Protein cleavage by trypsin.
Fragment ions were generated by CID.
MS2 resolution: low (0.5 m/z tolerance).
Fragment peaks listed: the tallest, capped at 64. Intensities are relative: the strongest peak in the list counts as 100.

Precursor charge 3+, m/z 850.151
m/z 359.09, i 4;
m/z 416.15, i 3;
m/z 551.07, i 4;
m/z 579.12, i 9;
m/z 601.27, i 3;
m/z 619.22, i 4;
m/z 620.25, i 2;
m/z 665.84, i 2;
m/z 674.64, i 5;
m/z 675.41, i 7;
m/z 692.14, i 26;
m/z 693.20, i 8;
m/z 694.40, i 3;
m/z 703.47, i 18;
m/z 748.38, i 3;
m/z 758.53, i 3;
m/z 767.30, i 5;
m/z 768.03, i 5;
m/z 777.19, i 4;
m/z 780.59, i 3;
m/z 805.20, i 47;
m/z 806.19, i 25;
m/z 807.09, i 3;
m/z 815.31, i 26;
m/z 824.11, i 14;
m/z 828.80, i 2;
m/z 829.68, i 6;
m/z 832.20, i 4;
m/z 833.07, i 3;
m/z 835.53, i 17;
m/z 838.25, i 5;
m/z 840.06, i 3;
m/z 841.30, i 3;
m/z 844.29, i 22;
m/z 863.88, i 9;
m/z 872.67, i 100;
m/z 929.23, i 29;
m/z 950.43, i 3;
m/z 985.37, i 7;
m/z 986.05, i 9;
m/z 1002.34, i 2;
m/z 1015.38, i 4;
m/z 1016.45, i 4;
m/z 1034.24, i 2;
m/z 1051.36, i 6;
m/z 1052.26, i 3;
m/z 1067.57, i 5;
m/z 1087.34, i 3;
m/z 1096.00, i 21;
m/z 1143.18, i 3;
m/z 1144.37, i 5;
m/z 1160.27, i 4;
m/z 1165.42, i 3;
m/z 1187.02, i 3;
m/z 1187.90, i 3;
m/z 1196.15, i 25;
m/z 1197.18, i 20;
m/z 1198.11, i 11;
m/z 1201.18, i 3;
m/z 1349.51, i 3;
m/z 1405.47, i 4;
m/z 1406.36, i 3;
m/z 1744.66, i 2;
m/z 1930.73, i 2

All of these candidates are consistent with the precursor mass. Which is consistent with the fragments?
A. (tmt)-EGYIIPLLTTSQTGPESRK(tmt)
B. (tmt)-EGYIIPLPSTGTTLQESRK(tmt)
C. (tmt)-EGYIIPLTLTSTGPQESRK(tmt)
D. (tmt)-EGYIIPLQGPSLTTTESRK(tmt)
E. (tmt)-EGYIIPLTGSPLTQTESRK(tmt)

(tmt)-EGYIIPLQGPSLTTTESRK(tmt), labeled D. b and y ion matches: 16 for A, 18 for B, 16 for C, 23 for D and 16 for E.

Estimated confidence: 99%
Annotation:
619.22  y(3)+
748.38  y(4)+
950.43  y(6)+
1051.36  y(7)+
674.64  y(10)++
1405.47  y(11)+
703.47  y(11)++
767.30  y(12)++
824.11  y(13)++
872.67  y(14)++
929.23  y(15)++
986.05  y(16)++
1096.00  y(18)++
416.15  b(2)+
579.12  b(3)+
692.14  b(4)+
805.20  b(5)+
1015.38  b(7)+
832.20  y(5)-NH3+
665.84  y(10)-H2O++
841.30  b(14)-H2O++
551.07  a(3)+
815.31  y(13)-NH3++ or y(13)-H2O++
863.88  y(14)-NH3++ or y(14)-H2O++
844.29  precursor-H2O+++
693.20  b(4)+ iso1
806.19  b(5)+ iso1
833.07  y(5)-NH3+ iso1
1052.26  y(7)+ iso1
1406.36  y(11)+ iso1